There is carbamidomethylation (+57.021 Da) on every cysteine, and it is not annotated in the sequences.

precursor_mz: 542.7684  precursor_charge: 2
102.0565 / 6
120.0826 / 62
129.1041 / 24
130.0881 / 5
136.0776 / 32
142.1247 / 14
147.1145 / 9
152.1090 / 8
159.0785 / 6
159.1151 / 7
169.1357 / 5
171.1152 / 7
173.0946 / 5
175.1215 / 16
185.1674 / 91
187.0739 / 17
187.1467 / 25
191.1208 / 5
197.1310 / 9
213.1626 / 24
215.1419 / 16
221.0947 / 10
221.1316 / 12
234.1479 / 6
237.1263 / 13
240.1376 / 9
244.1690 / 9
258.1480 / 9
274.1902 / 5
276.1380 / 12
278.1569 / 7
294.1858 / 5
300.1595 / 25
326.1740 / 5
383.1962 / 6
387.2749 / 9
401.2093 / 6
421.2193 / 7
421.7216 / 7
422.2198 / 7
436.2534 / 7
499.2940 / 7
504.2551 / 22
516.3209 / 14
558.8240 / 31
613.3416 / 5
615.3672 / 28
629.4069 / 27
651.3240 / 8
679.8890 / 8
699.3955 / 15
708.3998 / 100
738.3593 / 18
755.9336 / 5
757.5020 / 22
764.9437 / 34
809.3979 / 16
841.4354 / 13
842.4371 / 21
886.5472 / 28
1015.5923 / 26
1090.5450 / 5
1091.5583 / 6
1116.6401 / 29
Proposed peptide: AGFASFPEMK
Estimated probability: 0.90
Next best: none in contention
Theoretical neutral mass: 1083.5059 Da | Precursor mass error: +15.0 ppm | Intensity explained: 18% | Cleavages seen: 6 of 9 | Stretches of unproven order: A1-F3, P7-E8
Peaks accounted for:
102.0565 / 6 = E immonium
120.0826 / 62 = F immonium
129.1041 / 24 = y1-H2O
130.0881 / 5 = y1-NH3
136.0776 / 32 = ?
142.1247 / 14 = ?
147.1145 / 9 = y1
152.1090 / 8 = ?
159.0785 / 6 = ?
159.1151 / 7 = ?
169.1357 / 5 = ?
171.1152 / 7 = ?
173.0946 / 5 = ?
175.1215 / 16 = ?
185.1674 / 91 = ?
187.0739 / 17 = ?
187.1467 / 25 = ?
191.1208 / 5 = ?
197.1310 / 9 = ?
213.1626 / 24 = ?
215.1419 / 16 = ?
221.0947 / 10 = ?
221.1316 / 12 = ?
234.1479 / 6 = ?
237.1263 / 13 = ?
240.1376 / 9 = ?
244.1690 / 9 = ?
258.1480 / 9 = ?
274.1902 / 5 = ?
276.1380 / 12 = b3
278.1569 / 7 = y2
294.1858 / 5 = ?
300.1595 / 25 = ?
326.1740 / 5 = ?
383.1962 / 6 = ?
387.2749 / 9 = ?
401.2093 / 6 = ?
421.2193 / 7 = ?
421.7216 / 7 = ?
422.2198 / 7 = ?
436.2534 / 7 = ?
499.2940 / 7 = ?
504.2551 / 22 = y4
516.3209 / 14 = ?
558.8240 / 31 = ?
613.3416 / 5 = ?
615.3672 / 28 = ?
629.4069 / 27 = ?
651.3240 / 8 = y5
679.8890 / 8 = ?
699.3955 / 15 = ?
708.3998 / 100 = ?
738.3593 / 18 = y6
755.9336 / 5 = ?
757.5020 / 22 = ?
764.9437 / 34 = ?
809.3979 / 16 = y7
841.4354 / 13 = ?
842.4371 / 21 = ?
886.5472 / 28 = ?
1015.5923 / 26 = ?
1090.5450 / 5 = ?
1091.5583 / 6 = ?
1116.6401 / 29 = ?
Probable co-eluting peptide: VLGEITEEKLEIVR/3 at m/z 543.32, with y1 175.1215, b2 213.1626, y2 274.1902, y3 387.2749, y4 516.3209, y5 629.4069, y6 757.5020, y7 886.5472, y8 1015.5923, y9 1116.6401

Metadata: Sample details: material: bacterial cells; medium: meat simulation medium; time: exponential growth phase. Enzyme: trypsin. Measured on Q Exactive HF-X (HCD).